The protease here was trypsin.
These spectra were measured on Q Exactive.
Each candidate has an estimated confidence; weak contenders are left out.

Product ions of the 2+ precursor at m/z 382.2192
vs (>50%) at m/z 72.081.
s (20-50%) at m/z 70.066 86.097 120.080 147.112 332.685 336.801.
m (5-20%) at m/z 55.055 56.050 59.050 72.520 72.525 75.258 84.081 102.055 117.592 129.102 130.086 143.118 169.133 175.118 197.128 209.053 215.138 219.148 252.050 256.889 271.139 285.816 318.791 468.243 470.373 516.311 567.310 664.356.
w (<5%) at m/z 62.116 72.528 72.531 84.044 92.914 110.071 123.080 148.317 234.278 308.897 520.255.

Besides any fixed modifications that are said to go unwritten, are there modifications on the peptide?
No reportable modification.

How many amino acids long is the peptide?
7 residues.

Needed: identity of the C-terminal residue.
Lysine (K).

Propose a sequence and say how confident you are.
VPVSSFK - 0.99

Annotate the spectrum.
147.112	y_1
468.243	y_4
567.310	y_5
664.356	y_6
332.685	y_6++
197.128	b_2
129.102	y_1-H2O
130.086	y_1-NH3
169.133	a_2
70.066	immonium P
72.081	immonium V
84.081	immonium K-NH3
120.080	immonium F

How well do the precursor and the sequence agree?
The deviation from the calculated m/z of 382.2211 is -4.9 ppm.

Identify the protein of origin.
3-oxoacyl-[acyl-carrier-protein] synthase 2 (fabF, A0A0K2G7X6), residues 332 to 338.

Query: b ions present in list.
b2.